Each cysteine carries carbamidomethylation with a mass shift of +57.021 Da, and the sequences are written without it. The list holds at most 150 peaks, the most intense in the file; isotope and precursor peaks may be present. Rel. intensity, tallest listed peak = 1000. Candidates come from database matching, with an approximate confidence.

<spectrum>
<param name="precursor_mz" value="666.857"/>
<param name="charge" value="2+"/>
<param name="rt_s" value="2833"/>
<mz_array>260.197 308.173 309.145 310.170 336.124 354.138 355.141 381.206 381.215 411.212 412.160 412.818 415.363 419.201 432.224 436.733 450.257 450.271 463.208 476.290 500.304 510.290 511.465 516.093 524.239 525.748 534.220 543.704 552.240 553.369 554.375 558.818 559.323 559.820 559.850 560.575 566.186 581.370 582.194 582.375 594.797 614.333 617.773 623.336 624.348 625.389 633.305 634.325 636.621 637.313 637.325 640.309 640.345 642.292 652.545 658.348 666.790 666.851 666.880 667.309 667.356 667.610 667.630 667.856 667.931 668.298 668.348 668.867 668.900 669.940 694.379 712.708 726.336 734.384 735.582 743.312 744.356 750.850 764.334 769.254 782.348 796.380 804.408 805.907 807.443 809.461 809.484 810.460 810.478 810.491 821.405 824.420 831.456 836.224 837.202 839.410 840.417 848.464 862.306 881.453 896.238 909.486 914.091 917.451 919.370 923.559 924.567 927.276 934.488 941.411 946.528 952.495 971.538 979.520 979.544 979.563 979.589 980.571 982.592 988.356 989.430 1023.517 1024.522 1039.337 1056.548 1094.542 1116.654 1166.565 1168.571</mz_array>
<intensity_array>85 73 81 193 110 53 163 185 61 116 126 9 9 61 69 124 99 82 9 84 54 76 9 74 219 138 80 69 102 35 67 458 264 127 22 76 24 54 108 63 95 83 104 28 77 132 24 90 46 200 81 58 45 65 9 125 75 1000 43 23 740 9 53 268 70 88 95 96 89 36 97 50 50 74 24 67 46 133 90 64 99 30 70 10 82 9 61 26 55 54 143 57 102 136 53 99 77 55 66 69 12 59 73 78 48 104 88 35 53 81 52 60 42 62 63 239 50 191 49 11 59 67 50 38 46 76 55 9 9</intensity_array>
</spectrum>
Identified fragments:
| m/z | ion |
|---|---|
| 310.170 | y2 |
| 381.215 | y3 |
| 809.484 | y7 |
| 979.589 | y9 |
| 1116.654 | y10 |
| 558.818 | y10++ |
| 623.336 | y11++ |
| 354.138 | b3 |
| 524.239 | b5 |
| 637.325 | b6 |
| 839.410 | b8 |
| 952.495 | b9 |
| 1023.517 | b10 |
| 614.333 | y11-H2O++ |
| 336.124 | b3-H2O |
| 821.405 | b8-H2O |
| 411.212 | b8-H2O++ |
| 934.488 | b9-H2O |
| 1168.571 | b11-H2O |
| 658.348 | parent-NH3++ |
| 666.851 | parent++ |
| 559.323 | y10++ isotope |
| 559.820 | y10++ 2nd isotope |
| 667.356 | parent++ isotope |
| 667.856 | parent++ 2nd isotope |
| 810.491 | y7 isotope |
| 840.417 | b8 isotope |
| 1024.522 | b10 isotope |
Proposed peptides:
  SEHGLLTTIAYK	0.99
Elemental formula: C60H97N15O19; Monoisotopic mass: 1331.7085 Da; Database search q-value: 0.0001; Neutral mass: 1331.699 Da; Specificity: one end was not made by the enzyme; Residues whose order the peaks leave open: G4-L5, Y11-K12

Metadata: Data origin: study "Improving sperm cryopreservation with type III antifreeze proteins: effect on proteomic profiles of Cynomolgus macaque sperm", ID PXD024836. The sample: organism: Macaca fascicularis; material: sperm. The enzyme used for digestion was trypsin. Which instrument? timsTOF Pro.